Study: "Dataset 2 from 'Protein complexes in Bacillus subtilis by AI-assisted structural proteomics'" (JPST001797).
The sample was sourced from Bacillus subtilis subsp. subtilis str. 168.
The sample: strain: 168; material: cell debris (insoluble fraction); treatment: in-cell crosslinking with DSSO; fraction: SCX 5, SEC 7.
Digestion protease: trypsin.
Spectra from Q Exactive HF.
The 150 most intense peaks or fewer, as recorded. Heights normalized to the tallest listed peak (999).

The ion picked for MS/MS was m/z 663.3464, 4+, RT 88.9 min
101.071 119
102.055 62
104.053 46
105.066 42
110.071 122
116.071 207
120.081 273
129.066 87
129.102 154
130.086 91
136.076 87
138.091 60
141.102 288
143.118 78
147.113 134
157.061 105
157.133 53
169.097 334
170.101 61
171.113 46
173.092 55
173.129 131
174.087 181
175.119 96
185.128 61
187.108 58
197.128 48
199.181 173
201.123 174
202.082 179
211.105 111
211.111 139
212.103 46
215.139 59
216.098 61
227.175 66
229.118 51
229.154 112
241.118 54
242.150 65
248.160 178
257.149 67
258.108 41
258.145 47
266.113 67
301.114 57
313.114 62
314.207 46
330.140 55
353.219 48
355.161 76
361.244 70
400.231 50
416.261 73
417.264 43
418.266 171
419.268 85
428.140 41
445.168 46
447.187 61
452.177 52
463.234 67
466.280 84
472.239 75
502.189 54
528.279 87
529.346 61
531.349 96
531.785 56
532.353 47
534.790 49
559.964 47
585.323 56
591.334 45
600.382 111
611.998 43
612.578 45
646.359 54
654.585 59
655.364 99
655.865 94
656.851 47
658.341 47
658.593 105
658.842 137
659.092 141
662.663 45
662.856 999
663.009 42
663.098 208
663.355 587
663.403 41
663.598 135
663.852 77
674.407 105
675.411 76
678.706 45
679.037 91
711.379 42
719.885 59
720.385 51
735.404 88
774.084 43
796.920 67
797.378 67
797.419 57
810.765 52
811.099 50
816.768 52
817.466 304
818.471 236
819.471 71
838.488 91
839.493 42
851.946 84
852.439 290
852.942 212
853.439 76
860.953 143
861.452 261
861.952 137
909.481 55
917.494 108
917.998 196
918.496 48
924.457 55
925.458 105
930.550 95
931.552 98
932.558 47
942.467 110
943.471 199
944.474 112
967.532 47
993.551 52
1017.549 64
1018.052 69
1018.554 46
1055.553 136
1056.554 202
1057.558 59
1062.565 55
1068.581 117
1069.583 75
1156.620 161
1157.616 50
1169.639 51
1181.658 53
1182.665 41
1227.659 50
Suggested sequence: NAQDGISLIQTAEGALTETHAILQR
Assignment confidence: 0.90
Modifications: none; Elemental formula: C112H188N34O40; Calculated monoisotopic mass: 2649.3722 Da; Precursor mass error: -5.9 ppm; Intensity explained: 22%; Backbone bonds with an ion: 10 of 24; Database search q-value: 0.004; Source protein: Flagellin (hag, Q93RI6); Position in protein: 58-82; Taxon: Bacillus subtilis; Order taken from the database: N1-A12, G14-A15, T19-H20, L23-Q24
Fragment assignments: immonium Q (101.071) | immonium E (102.055) | immonium H (110.071) | y1 (175.119) | internal GAL (242.150) | internal AEG (258.108) | internal GIS (258.145) | internal QDG (301.114) | internal ISL (314.207) | y3 (416.261) | y3 iso1 (417.264) | y4 (529.346) | y9^2 (534.790) | y10^2 (591.334) | y5 (600.382) | y12-H2O^2 (646.359) | y12^2 (655.364) | y12^2 iso1 (655.865) | prec-H2O^4 (658.842) | prec-NH3^4 (659.092) | y13^2 (719.885) | y13^2 iso1 (720.385) | y15-H2O^2 (796.920) | y15-H2O^2 iso1 (797.419) | y7 (838.488) | y7 iso1 (839.493) | y16-H2O^2 (860.953) | y16-H2O^2 iso1 (861.452) | y16-H2O^2 iso2 (861.952) | y17-H2O^2 (917.494) | y17-H2O^2 iso1 (917.998) | y17-H2O^2 iso2 (918.496) | y8 (967.532) | y19-H2O^2 (1017.549) | y19-H2O^2 iso1 (1018.052) | y19-H2O^2 iso2 (1018.554) | y9 (1068.581) | y9 iso1 (1069.583) | y10 (1181.658) | y10 iso1 (1182.665)